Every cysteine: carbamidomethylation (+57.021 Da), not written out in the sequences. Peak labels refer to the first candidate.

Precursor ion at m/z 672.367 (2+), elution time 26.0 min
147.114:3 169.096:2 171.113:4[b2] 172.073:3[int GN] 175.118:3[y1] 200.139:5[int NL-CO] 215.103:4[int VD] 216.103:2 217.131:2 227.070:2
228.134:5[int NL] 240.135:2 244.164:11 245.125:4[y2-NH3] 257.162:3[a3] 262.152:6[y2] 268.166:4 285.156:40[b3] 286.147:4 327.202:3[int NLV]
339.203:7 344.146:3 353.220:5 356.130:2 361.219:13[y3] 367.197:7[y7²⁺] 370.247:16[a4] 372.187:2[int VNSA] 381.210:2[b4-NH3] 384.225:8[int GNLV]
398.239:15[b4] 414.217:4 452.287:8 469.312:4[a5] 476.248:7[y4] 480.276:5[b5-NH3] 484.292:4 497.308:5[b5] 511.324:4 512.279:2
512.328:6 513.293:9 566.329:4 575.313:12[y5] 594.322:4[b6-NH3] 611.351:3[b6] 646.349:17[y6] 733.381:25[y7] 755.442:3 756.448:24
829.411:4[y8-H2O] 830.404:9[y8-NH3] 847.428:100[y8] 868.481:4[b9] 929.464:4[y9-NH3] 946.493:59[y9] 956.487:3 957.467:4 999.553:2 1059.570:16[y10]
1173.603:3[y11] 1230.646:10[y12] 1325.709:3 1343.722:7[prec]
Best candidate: IGNLVNSAVDVSR
Reliability: confident, 99%
Also possible: none close
PTMs: none
Chemical formula: C56H98N18O20
Calculated monoisotopic mass: 1342.7205 Da
Intensity explained: 77%
Bonds covered: 12 of 12
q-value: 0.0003
Protein: Beta-xylosidase/alpha-L-arabinofuranosidase 2 (LOC101489976, A0A1S2YH76)
Residues: 78-90
Organism: Cicer arietinum
Residues the ladder does not order: none

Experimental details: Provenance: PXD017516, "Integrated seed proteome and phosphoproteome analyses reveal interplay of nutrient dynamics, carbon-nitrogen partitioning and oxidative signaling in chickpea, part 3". Sample: Cicer arietinum. Protein cleavage by trypsin. The experiment used TripleTOF 6600 as its mass spectrometer.